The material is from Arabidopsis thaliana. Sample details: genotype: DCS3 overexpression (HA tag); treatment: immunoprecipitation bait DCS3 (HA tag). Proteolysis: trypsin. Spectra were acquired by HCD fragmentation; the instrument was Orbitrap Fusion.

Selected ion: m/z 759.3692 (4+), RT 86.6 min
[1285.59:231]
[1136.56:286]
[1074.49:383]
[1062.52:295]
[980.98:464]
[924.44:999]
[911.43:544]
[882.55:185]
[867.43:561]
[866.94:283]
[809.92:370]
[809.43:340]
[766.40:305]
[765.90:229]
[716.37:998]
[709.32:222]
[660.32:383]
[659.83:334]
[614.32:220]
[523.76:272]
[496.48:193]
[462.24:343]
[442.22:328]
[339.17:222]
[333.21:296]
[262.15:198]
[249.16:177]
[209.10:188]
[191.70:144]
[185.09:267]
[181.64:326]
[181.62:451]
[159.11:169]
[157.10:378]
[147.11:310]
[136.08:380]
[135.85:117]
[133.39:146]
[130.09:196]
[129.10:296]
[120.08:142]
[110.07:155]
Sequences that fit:
1. SPSQVHQFYLDDSVLGRPGSDGEMVSVK (very likely, 90%)
Modified residues: none
Molecular formula: C131H204N36O45S
Precursor error: -0.8 ppm
Explained intensity: 65%
Bond coverage: 11 of 27
Protein match: At1g13730 (At1g13730, Q9LMX6)
Order not shown by the fragments: S1-P2, S3-F8, G16-V25, S26-V27
Peak labels:
[1285.59:231] b11-NH3
[1136.56:286] ?
[1074.49:383] b9
[1062.52:295] y20 2+
[980.98:464] y19 2+
[924.44:999] y18 2+
[911.43:544] b8
[882.55:185] ?
[867.43:561] y17 2+ M+1
[866.94:283] y17 2+
[809.92:370] ?
[809.43:340] y16 2+
[766.40:305] y15 2+ M+1
[765.90:229] y15 2+
[716.37:998] y14 2+
[709.32:222] b12 2+
[660.32:383] ?
[659.83:334] y13 2+
[614.32:220] ?
[523.76:272] ?
[496.48:193] ?
[462.24:343] ?
[442.22:328] ?
[339.17:222] ?
[333.21:296] y3
[262.15:198] ?
[249.16:177] ?
[209.10:188] ?
[191.70:144] ?
[185.09:267] b2
[181.64:326] ?
[181.62:451] ?
[159.11:169] ?
[157.10:378] a2
[147.11:310] y1
[136.08:380] imm. Y
[135.85:117] ?
[133.39:146] ?
[130.09:196] y1-NH3
[129.10:296] y1-H2O
[120.08:142] imm. F
[110.07:155] imm. H